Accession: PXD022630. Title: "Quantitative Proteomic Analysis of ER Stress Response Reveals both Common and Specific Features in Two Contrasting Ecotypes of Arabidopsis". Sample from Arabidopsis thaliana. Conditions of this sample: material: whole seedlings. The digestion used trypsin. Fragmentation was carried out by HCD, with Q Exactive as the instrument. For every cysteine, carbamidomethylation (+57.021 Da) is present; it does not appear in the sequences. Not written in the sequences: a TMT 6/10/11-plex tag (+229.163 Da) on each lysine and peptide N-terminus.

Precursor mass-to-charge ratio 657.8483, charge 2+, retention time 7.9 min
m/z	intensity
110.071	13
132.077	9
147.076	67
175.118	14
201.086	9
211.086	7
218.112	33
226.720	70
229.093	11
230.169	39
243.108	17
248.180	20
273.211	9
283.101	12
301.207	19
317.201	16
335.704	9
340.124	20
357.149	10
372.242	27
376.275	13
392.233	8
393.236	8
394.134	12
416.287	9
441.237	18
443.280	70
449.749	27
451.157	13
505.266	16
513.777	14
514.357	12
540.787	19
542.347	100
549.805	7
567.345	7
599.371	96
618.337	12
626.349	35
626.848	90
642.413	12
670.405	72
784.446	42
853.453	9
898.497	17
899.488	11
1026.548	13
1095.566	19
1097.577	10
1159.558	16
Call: AAAVGANNQAAQ
How sure: 0.99
Formula: C51[13C]4H92N17[15N]O19
Calculated mass: 1313.6891 Da
Neutral mass: 1313.682 Da
Peptide ends: one end was not made by the enzyme
Peak annotations: [(542.347, "b4"), (599.371, "b5"), (670.405, "b6"), (443.280, "b3"), (147.076, "y1"), (784.446, "b7"), (230.169, "tag ion"), (218.112, "y2"), (372.242, "b2"), (301.207, "b1"), (898.497, "b8"), (243.108, "int. NQ"), (1026.548, "b9"), (514.357, "a4"), (642.413, "a6"), (229.093, "int. NN"), (899.488, "b8+i"), (357.149, "int. NNQ"), (1097.577, "b10"), (273.211, "a1"), (201.086, "y2-17")]